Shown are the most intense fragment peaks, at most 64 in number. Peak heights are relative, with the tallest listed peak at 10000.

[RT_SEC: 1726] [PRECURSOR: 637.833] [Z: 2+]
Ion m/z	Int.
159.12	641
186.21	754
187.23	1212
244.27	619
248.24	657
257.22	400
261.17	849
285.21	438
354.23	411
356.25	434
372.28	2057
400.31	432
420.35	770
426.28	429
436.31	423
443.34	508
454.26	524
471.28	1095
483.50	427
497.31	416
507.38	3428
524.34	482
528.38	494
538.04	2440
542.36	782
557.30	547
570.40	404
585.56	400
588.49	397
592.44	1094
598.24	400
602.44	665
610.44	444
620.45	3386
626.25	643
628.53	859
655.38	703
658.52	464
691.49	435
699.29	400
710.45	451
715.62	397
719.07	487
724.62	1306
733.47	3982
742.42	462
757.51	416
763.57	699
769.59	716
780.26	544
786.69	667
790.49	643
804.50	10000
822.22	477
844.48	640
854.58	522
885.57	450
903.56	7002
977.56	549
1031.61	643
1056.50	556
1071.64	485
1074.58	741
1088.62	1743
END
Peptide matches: {"DAGQVALISGDTK": 0.99}
Molecular formula: C53H91N15O21 | Theoretical neutral mass: 1273.6514 Da | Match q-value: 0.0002 | Observed mass: 1273.651 Da
Assignments: a2 = 159.12, b2 = 187.23, b3 = 244.27, y2 = 248.24, b4-H2O = 354.23, b4 = 372.28, y4 = 420.35, b5-NH3 = 454.26, b5 = 471.28, y5 = 507.38, b6-H2O = 524.34, b6 = 542.36, y6-H2O = 602.44, y6 = 620.45, b7 = 655.38, y7 = 733.47, y8 = 804.50, y9-H2O = 885.57, y9 = 903.56, y10 = 1031.61, y11-NH3 = 1071.64, y11 = 1088.62

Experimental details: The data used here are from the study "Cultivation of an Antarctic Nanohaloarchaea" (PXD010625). Experimental condition: run type: fraction series; organism: Candidatus Nanohaloarchaeum antarcticus with Halorubrum lacusprofundi (enrichment co-culture); material: cells (whole cell protein extract); extract: SDS-PAGE gel slice, in-gel trypsin digest; fraction: gel slice 52-95 kDa. The protease used was trypsin. Acquisition instrument: Orbitrap Fusion Lumos. Expect fragment mass errors of up to 0.5 m/z.